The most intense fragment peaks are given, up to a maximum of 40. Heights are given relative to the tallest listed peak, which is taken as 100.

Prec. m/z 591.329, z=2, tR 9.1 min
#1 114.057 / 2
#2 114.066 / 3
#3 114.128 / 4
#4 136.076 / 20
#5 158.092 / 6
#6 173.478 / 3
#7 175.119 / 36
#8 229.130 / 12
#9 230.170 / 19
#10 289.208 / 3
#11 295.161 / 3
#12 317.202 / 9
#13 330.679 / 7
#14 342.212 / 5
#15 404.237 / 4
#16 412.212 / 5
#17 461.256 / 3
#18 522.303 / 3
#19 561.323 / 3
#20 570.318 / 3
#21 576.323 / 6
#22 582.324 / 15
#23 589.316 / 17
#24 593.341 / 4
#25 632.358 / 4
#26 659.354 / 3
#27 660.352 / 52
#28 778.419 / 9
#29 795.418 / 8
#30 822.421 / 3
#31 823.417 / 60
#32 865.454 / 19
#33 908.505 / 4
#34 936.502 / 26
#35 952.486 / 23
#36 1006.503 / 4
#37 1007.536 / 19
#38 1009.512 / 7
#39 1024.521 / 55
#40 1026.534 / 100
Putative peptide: (tmt)-SSGQAYIAR
Confidence: 0.99
PTMs: a TMT 6/10/11-plex tag on the N-terminus; Elemental formula: C48[13C]4H85N14[15N]O16; Explained intensity: 61%; Bond coverage: 8 of 8; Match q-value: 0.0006; Stretches of unproven order: none
Marked peaks:
823.42  b6
660.35  b5
175.12  y1
936.50  b7
136.08  Imm-Y
865.45  y8
1007.54  b8
230.17  cleaved tag
589.32  b4
582.32  precursor-H2O^2+
229.13  y2-NH3
778.42  y7
317.20  b1
795.42  a6
158.09  y1-NH3
342.21  y3-NH3
593.34  y5
404.24  b2
908.51  a7
632.36  a5
561.32  a4
289.21  a1
461.26  b3
522.30  y4

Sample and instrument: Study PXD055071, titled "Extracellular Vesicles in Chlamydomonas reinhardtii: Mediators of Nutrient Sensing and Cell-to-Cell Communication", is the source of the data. The material is from Chlamydomonas reinhardtii. Conditions of this sample: material: extracellular vesicles from culture medium. Proteins were subjected to digestion with trypsin. The mass spectrometer used was Orbitrap Fusion, with HCD as the fragmentation method.